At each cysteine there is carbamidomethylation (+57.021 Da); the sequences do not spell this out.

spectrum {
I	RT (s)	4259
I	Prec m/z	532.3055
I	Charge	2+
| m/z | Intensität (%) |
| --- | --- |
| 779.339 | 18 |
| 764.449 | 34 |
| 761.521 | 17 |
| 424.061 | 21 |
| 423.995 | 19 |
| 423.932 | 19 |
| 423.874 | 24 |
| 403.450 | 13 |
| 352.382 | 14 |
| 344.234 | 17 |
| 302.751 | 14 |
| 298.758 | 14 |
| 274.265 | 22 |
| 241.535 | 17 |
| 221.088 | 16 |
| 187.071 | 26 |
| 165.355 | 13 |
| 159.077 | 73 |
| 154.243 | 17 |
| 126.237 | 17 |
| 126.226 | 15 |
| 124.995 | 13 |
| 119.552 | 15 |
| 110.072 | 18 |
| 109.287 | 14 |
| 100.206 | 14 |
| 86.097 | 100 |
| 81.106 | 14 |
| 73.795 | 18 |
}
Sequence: DALLDYLIK
Confidence: 90%
Mods: none; Formula: C50H82N10O15; Monoisotopic mass: 1062.5961 Da; Precursor mass error: +0.3 ppm; Explained intensity: 36%; Cleavages seen: 2 of 8; Source protein: Innexin inx1 (ogre, P27716); Species: Drosophila melanogaster; Measured neutral mass: 1062.596 Da; Residues whose order the peaks leave open: D1-A2, L4-K9
Ions assigned: L/I immonium at 86.097, a2 at 159.077, b2 at 187.071, y6 at 764.449

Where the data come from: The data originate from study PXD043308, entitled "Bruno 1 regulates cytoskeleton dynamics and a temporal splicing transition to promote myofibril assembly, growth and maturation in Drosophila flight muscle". Origin (species): Drosophila melanogaster. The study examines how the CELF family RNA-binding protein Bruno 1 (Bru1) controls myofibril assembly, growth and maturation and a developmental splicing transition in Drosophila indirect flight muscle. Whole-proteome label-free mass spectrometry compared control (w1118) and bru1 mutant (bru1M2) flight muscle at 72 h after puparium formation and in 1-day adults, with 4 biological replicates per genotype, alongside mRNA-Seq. Protein cleavage by trypsin. Run on Q Exactive HF, fragmented with HCD.